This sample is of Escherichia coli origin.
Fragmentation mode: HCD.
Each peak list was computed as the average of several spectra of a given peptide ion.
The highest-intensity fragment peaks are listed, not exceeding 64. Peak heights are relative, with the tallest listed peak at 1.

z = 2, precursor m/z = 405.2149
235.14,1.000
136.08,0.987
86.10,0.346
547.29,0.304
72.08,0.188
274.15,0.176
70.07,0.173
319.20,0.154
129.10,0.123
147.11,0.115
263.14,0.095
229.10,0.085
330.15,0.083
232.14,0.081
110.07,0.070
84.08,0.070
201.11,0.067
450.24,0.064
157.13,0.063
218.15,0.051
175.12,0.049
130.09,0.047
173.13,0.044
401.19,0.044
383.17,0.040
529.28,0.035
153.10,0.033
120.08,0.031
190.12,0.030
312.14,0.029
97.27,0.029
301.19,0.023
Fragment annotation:
147.11 → y1 +K
218.15 → y2 +A
319.20 → y3 +T
450.24 → y4 +M
547.29 → y5 +P
274.15 → y5^2
263.14 → b2 +YV
129.10 → y1-H2O
130.09 → y1-NH3
301.19 → y3-H2O
529.28 → y5-H2O
235.14 → a2
201.11 → internal PM-CO
229.10 → internal PM
312.14 → internal PMT-H2O
330.15 → internal PMT
401.19 → internal PMTA
70.07 → immonium P
72.08 → immonium V
84.08 → immonium K-NH3
136.08 → immonium Y
Candidate peptides:
1. YVPMTAK | confident
Protein's organism: Escherichia coli